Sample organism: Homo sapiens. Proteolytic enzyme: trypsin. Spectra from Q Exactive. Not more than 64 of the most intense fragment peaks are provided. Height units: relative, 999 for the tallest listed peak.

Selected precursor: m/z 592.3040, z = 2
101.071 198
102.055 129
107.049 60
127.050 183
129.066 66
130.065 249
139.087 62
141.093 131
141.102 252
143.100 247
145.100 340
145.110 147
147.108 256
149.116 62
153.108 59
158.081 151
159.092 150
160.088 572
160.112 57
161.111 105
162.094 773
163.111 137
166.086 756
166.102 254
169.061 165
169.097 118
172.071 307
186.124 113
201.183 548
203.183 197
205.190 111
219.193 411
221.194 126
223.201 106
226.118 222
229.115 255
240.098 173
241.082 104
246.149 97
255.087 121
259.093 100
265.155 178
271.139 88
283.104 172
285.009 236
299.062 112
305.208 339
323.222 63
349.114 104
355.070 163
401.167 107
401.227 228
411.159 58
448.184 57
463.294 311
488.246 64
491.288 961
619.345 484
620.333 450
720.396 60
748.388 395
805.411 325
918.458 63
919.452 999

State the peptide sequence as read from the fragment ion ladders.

The precursor, m/z 592.3040 with charge state 2+, has neutral mass 1182.593 Da.

For the b series, read from the N-terminus and start from a proton (1.007):
b1 491.288: +490.281 = W with the terminal +304.21
b2 619.345: +128.057 = Q
b3 748.388: +129.043 = E
b4 805.411: +57.023 = G
b5 919.452: +114.041 = N
Remainder from the last b ion to MH+ minus water: 246.14 = possibly F + V (order not shown)

Result: (itraq8)-WQEGN[246.14 Da], incomplete where a mass is shown.

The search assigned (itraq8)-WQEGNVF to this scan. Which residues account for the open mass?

The gap of 246.14 is VF, calculated 246.137.
Calculated mass 1182.598 Da; observed 1182.593 Da.

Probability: 0.98
Fragment ions: imm Q (101.071) | imm E (102.055) | imm W (159.092) | y1 (166.086) | y2 (265.155) | int. GNV (271.139) | intact tag (305.208) | a1 (463.294) | b1 (491.288) | b2 (619.345) | a3 (720.396) | b3 (748.388) | b4 (805.411) | b5 (919.452)